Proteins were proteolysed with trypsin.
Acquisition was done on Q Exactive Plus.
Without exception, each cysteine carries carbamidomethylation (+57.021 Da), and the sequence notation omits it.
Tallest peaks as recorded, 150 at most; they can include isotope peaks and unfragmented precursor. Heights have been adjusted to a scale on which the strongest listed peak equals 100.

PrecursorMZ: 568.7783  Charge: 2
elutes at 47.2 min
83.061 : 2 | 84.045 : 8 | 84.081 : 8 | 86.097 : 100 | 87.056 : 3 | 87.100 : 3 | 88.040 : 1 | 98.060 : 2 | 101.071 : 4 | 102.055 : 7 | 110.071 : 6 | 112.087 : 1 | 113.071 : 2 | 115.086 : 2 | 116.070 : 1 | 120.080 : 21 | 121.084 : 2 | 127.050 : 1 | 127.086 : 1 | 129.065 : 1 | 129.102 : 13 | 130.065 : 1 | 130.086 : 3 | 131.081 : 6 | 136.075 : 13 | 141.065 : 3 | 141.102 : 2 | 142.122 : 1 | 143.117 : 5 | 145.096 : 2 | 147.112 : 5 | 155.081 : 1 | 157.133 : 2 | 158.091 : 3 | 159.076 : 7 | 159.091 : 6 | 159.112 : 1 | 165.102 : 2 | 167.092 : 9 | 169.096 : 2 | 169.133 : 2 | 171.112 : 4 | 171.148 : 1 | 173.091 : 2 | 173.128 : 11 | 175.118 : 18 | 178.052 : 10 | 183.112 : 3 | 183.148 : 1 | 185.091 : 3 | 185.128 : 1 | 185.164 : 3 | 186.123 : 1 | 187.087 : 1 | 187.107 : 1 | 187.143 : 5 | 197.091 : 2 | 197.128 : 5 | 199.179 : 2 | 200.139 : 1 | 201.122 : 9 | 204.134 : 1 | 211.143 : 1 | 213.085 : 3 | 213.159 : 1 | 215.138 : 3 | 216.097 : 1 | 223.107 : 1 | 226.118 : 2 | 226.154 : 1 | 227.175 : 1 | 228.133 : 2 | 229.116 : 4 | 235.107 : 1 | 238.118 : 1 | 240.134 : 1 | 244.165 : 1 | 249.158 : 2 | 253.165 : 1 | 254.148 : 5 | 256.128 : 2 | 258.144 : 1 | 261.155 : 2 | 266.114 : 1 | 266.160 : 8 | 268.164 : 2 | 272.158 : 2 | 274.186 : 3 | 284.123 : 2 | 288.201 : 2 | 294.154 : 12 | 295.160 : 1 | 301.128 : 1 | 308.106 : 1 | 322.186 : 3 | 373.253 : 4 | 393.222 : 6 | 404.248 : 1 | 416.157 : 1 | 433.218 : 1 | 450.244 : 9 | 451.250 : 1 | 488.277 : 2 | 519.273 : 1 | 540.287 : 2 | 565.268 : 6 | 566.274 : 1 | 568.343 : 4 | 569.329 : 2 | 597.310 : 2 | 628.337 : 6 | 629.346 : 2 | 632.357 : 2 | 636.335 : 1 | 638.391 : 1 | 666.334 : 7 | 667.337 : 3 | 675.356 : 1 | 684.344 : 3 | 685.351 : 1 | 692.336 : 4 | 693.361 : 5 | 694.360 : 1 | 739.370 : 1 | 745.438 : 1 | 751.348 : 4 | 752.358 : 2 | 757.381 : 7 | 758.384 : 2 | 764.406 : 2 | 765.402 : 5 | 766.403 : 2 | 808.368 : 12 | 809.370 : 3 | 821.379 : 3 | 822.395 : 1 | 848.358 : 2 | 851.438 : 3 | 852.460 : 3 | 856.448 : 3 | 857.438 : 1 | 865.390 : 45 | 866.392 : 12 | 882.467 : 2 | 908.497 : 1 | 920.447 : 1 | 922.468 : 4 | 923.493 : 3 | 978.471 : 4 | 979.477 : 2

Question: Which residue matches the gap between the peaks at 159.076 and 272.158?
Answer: The distance between the peaks is 113.082, which fits the residue mass of leucine or isoleucine (L/I), 113.084.

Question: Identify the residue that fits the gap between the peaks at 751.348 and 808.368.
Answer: Measured gap 57.020 versus residue mass 57.021: a match to glycine (G).

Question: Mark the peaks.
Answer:
175.118,y1
322.186,y2
450.244,y3
565.268,y4
751.348,y5
808.368,y6
865.390,y7
978.471,y8
159.076,b2
272.158,b3
158.091,y1-NH3
433.218,y3-NH3
848.358,y7-NH3
141.065,b2-H2O
254.148,b3-H2O
131.081,a2
244.165,a3
143.117,int(IG-CO)
171.112,int(IG)
173.128,int(SI-CO)
183.112,int(SI-H2O)
201.122,int(SI)
228.133,int(IGG)
240.134,int(SIG-H2O)
258.144,int(SIG)
301.128,int(GGW)
416.157,int(GGWD)
84.045,Imm-Q-NH3
86.097,Imm-L/I
88.040,Imm-D
101.071,Imm-Q
112.087,Imm-R-NH3
120.080,Imm-F
159.091,Imm-W
87.100,Imm-L/I+i
121.084,Imm-F+i
451.250,y3+i
566.274,y4+i
809.370,y6+i
866.392,y7+i
979.477,y8+i

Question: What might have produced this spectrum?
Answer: ASIGGWDQFR 0.99

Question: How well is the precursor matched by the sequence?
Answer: Calculated m/z 568.7778 implies an error of +0.9 ppm.

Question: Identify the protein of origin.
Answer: LsmAD domain-containing protein (PHATRDRAFT_44892, B7FW14), residues 237 to 246.

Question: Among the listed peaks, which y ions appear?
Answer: y1, y2, y3, y4, y5, y6, y7 and y8.

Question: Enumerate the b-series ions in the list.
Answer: b2 and b3.